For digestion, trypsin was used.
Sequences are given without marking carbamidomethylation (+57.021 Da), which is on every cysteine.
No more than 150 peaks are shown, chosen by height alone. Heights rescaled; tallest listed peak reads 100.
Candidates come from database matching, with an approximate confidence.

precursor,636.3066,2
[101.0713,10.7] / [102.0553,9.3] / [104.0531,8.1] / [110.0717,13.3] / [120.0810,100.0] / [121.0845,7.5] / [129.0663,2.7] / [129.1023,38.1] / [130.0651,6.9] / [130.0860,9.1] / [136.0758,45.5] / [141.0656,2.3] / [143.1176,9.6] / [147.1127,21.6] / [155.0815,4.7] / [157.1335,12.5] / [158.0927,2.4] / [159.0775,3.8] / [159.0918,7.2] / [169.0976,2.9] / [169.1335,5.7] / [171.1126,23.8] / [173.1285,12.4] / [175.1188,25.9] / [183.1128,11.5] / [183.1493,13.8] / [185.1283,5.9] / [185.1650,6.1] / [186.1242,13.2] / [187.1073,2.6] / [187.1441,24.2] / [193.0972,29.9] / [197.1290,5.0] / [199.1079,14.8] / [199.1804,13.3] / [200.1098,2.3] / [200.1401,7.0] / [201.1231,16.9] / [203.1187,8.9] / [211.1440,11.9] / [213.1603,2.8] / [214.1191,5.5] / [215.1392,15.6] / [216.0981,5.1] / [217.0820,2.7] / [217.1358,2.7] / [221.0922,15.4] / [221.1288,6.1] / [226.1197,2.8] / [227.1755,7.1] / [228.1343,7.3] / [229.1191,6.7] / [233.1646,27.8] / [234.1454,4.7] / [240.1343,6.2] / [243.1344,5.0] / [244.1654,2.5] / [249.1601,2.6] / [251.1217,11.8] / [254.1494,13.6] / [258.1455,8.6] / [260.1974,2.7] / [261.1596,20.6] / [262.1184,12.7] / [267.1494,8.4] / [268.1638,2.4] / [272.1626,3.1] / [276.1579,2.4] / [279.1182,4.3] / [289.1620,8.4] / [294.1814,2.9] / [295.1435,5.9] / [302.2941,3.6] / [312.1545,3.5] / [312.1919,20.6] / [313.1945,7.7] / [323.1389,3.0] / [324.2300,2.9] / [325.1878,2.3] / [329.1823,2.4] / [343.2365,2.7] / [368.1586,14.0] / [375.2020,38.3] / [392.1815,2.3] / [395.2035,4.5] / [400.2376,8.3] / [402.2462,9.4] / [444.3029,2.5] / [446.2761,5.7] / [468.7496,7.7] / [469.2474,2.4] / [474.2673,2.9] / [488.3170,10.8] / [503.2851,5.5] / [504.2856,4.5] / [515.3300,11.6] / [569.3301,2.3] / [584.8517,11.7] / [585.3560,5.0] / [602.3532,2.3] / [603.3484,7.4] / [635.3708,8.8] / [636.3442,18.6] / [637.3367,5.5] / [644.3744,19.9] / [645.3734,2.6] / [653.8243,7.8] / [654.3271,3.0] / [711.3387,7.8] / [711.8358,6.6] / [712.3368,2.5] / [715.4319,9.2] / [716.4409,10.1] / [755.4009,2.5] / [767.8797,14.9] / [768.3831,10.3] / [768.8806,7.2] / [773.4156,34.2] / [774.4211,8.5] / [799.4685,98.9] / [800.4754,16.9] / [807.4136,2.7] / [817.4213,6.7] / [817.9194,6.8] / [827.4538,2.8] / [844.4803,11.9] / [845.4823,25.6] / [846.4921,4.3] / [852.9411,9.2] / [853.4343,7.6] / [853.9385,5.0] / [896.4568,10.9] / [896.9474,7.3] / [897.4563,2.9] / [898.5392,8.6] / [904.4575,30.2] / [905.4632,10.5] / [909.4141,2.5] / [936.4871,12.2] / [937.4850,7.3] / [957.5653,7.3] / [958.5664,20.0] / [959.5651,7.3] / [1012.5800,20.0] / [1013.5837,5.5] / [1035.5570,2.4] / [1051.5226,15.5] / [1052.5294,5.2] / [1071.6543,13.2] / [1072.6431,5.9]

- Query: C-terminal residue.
  It is arginine (R).

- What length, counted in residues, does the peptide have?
  The peptide is 10 residues long.

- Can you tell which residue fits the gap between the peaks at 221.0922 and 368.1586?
  The separation is 147.0664, consistent with phenylalanine (F) at residue mass 147.0684.

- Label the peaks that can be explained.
  175.1188 [y1 +R], 289.1620 [y2 +N], 402.2462 [y3 +I], 515.3300 [y4 +L], 644.3744 [y5 +E], 773.4156 [y6 +E], 904.4575 [y7 +M], 1051.5226 [y8 +F], 221.0922 [b2 +GY], 368.1586 [b3 +F], 158.0927 [y1-NH3], 755.4009 [y6-H2O], 193.0972 [a2], 102.0553 [imm. E], 104.0531 [imm. M], 120.0810 [imm. F], 136.0758 [imm. Y], 121.0845 [imm. F iso1], 645.3734 [y5 iso1], 774.4211 [y6 iso1], 905.4632 [y7 iso1], 1052.5294 [y8 iso1]

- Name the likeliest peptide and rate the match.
  GYFMEELINR
Estimated confidence: 99%
Alternative assignments: none